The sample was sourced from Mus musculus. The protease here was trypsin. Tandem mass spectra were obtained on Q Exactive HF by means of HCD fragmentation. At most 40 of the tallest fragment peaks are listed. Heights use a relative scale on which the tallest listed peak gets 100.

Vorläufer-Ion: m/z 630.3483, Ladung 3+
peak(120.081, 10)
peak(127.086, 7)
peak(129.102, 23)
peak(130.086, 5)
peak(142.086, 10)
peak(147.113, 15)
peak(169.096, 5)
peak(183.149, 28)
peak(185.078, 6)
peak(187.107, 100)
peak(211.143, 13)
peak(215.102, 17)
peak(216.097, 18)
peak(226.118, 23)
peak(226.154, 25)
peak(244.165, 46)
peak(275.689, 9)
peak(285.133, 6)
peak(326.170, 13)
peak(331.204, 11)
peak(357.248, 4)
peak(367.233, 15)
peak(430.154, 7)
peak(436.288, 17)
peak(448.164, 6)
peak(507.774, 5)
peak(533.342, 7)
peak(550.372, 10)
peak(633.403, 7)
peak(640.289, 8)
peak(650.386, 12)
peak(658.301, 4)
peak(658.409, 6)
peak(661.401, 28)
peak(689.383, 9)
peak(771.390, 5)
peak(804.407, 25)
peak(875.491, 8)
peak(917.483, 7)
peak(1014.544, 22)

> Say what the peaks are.
| m/z | ion |
|---|---|
| 147.113 | y1+ |
| 244.165 | y2+ |
| 357.248 | y3+ |
| 689.383 | y7+ |
| 804.407 | y8+ |
| 917.483 | y9+ |
| 1014.544 | y10+ |
| 507.774 | y10++ |
| 215.102 | b2+ |
| 650.386 | b6+ |
| 875.491 | b8+ |
| 129.102 | y1-H2O+ |
| 130.086 | y1-NH3+ |
| 226.154 | y2-H2O+ |
| 187.107 | a2+ |
| 183.149 | internal PL-CO |
| 211.143 | internal PL |
| 226.118 | internal PQ |
| 326.170 | internal PID |
| 436.288 | internal PKPL |
| 533.342 | internal PKPLP |
| 661.401 | internal PKPLPQ |

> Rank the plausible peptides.
DVPKPLPQPIDSSSALPK
Confidence: 99%

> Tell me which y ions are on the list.
y1, y2, y3, y7, y8, y9 and y10.

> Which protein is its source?
Caprin-2 (Caprin2, Q05A80), residues 502 to 519.

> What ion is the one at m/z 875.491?
The m/z 875.491 peak is b8+, meaning the first 8 residues (DVPKPLPQ), charge 1+.

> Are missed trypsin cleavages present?
Zero.